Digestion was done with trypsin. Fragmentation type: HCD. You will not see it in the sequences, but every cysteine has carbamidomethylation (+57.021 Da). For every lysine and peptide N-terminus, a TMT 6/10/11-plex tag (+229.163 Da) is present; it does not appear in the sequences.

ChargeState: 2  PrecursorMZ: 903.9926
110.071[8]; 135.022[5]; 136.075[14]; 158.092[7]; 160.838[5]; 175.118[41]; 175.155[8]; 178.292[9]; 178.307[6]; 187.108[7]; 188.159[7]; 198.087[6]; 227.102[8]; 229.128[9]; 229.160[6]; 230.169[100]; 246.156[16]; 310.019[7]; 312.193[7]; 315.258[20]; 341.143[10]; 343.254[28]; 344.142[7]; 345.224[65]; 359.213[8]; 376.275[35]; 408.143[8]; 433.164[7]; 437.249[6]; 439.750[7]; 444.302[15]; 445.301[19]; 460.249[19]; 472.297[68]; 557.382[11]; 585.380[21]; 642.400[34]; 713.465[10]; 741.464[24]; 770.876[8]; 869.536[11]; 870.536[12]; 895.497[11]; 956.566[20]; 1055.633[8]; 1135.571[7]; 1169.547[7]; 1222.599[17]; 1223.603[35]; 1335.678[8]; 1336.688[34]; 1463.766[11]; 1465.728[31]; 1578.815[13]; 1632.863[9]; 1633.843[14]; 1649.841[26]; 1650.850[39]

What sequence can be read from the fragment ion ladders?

From precursor m/z 903.9926 and charge 2+, the neutral mass comes to 1805.971 Da.

Series: y; read from: C-terminus; start: water plus a proton (19.018):
y1 175.118: +156.100 = R
y2 246.156: +71.038 = A
y3 345.224: +99.068 = V
y4 460.249: +115.025 = D
y(n) 1222.599: +762.350 = a gap, not read here
y(n) 1335.678: +113.079 = L/I
Spacing between the final y ion and MH+: 471.30 = a gap that fits E + L/I, after taking off the terminal +229.16 (order open)

The b series is read from the N-terminus and starts from a proton (1.007):
b1 343.254: +342.247 = L/I with the terminal +229.16
b2 472.297: +129.043 = E
b3 585.380: +113.083 = L/I
b4 642.400: +57.020 = G
b5 741.464: +99.064 = V
b6 869.536: +128.072 = Q
b7 956.566: +87.030 = S
b8 1055.633: +99.067 = V
b(n) 1632.863: +577.230 = a gap, not read here
Gap between the last b ion and the whole peptide (MH+, less water): 156.10 = R

Joining the ladders at b 1055.633 and y 460.249: 292.10 = a gap that fits E + Y (order open)

From these steps alone: LELGVQSV<292.10>DVAR. L is written for L/I.

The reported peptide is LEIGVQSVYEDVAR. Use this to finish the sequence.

The gap of 292.10 is YE, calculated 292.106.
Whole peptide: calculated 1805.973 Da, measured 1805.971.

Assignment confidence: confident, 99%
Labelled peaks: y1 (175.118), y2 (246.156), y3 (345.224), y4 (460.249), y11 (1222.599), y12 (1335.678), b1 (343.254), b2 (472.297), b3 (585.380), b4 (642.400), b5 (741.464), b6 (869.536), b7 (956.566), b8 (1055.633), b13 (1632.863), y1-NH3 (158.092), y2-NH3 (229.128), a1 (315.258), a2 (444.302), a3 (557.382), int(SV) (187.108), int(EDV) (344.142), imm. Y (136.075), intact tag (230.169), b6 isotope (870.536)